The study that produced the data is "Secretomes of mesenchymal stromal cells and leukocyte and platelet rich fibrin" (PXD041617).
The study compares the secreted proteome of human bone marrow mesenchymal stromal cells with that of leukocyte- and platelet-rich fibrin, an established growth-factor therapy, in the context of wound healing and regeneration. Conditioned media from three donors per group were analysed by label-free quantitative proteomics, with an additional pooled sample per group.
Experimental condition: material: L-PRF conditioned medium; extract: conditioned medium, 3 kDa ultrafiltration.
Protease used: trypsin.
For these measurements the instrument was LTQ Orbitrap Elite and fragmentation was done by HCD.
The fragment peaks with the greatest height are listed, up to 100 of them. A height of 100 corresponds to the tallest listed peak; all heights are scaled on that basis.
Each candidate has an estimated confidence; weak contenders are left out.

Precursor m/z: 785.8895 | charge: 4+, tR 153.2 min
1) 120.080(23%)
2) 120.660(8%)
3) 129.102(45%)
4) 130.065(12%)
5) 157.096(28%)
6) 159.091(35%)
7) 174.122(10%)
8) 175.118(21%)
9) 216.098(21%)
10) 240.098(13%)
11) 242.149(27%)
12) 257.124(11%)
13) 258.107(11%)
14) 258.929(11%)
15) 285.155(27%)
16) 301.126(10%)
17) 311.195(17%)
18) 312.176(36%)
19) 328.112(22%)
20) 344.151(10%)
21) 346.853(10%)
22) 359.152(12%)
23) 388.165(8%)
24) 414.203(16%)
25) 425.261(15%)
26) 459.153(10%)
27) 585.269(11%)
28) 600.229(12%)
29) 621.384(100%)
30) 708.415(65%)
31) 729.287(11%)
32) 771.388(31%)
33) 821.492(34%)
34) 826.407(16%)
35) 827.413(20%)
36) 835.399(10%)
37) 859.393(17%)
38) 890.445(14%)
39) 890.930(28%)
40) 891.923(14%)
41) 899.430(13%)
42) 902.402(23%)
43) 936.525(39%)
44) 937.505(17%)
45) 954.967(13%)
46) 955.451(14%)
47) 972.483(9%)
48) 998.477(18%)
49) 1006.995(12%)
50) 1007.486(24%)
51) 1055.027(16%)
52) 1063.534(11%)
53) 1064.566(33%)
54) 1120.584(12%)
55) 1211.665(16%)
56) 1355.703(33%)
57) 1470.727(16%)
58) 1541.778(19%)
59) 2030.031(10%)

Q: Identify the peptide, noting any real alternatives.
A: (carb)-LQETSNWLLSQQQADGSFQDLSPVIHR (90%)

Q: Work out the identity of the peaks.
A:
621.38,y5
708.42,y6
129.10,a1
936.53,y8
312.18,y2
159.09,imm W
821.49,y7
1064.57,y9
1355.70,y12
771.39,y14^2
157.10,b1
890.93,y16-17^2
285.16,b2
902.40,b7
120.08,imm F
175.12,y1
216.10,int. SQ
1541.78,y14
311.20,y5^2
826.41,y15-18^2
1055.03,y19-17^2
1211.67,y10
1470.73,y13
414.20,b3
425.26,y3
890.45,y16-18^2
899.43,y16^2
954.97,y17-17^2
240.10,int. QE-18
1007.00,y18^2
257.12,int. QQ
1063.53,y19^2
258.11,int. QE
301.13,int. NW

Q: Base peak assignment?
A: The ion y5 accounts for m/z 621.384: the last 5 residues (PVIHR), charge 1+.

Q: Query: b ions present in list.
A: b1, b2, b3 and b7.

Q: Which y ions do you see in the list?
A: y1, y2, y3, y5, y6, y7, y8, y9, y10, y12, y13, y14, y16, y18 and y19.